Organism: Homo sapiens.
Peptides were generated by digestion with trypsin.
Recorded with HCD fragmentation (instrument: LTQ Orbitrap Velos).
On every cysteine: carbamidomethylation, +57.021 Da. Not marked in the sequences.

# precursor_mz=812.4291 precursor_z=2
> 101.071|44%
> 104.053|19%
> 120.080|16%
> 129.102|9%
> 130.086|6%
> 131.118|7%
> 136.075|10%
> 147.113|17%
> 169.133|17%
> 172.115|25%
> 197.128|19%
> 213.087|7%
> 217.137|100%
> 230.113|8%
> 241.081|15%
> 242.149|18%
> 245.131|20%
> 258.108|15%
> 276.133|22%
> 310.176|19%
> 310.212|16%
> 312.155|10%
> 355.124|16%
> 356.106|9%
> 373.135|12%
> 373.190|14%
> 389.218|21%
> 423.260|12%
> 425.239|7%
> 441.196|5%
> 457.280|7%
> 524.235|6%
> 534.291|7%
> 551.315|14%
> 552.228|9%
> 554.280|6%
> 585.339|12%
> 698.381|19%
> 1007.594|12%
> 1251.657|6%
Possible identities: {"MLQEDPVLFQLYK": 0.99}
Modified residues: none; Elemental formula: C76H118N16O21S; Precursor neutral mass: 1622.844 Da
Assignments: 147.11 -> y1 +K, 310.18 -> y2 +Y, 423.26 -> y3 +L, 551.32 -> y4 +Q, 698.38 -> y5 +F, 1007.59 -> y8 +PVL, 1251.66 -> y10 +ED, 245.13 -> b2 +ML, 373.19 -> b3 +Q, 129.10 -> y1-H2O, 130.09 -> y1-NH3, 534.29 -> y4-NH3, 217.14 -> a2, 169.13 -> internal PV-CO, 197.13 -> internal PV, 213.09 -> internal DP, 230.11 -> internal QE-CO, 242.15 -> internal LQ, 258.11 -> internal QE, 276.13 -> internal FQ, 310.21 -> internal PVL, 312.16 -> internal DPV, 355.12 -> internal QED-H2O, 373.14 -> internal QED, 389.22 -> internal LFQ, 425.24 -> internal DPVL, 441.20 -> internal EDPV, 457.28 -> internal PVLF, 585.34 -> internal PVLFQ, 101.07 -> imm. Q, 104.05 -> imm. M, 120.08 -> imm. F, 136.08 -> imm. Y